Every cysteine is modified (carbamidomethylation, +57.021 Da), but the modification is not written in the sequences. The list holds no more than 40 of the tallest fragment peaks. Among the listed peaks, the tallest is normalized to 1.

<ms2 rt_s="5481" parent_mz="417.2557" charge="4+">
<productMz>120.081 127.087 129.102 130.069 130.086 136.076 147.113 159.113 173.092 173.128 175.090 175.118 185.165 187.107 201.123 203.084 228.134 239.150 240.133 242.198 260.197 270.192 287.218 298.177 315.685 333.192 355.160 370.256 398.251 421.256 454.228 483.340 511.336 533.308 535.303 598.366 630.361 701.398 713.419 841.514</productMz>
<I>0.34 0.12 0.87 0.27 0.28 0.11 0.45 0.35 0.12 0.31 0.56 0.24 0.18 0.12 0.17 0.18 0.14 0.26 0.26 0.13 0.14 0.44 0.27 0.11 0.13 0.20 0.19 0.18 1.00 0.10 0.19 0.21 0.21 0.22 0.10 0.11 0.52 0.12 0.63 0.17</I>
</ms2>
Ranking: {"RLQLSVQKPEQVIK": "very high"}
Modified residues: none | Formula: C74H132N22O21 | Error: -0.0 ppm | Intensity explained: 51% | Backbone bonds with an ion: 8 of 13 | Protein match: Mediator of RNA polymerase II transcription subunit 28 (MED28, Q9H204) | Location: 99-112 | Protein's organism: Homo sapiens | Neutral mass: 1664.994 Da
Peak assignments: 127.09 is b2-NH3++, 129.10 is y1-H2O, 130.09 is y1-NH3, 147.11 is y1, 242.20 is a2, 260.20 is y2, 270.19 is b2, 355.16 is internal-PEQ, 370.26 is a3, 398.25 is b3, 421.26 is y7++, 454.23 is internal-PEQV, 483.34 is a4, 511.34 is b4, 598.37 is b5, 713.42 is y6, 841.51 is y7

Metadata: Taxon: Homo sapiens. Recorded for this sample: material: cell line; strain: JHOS2. Digestion was done with trypsin. Ion dissociation was performed by HCD.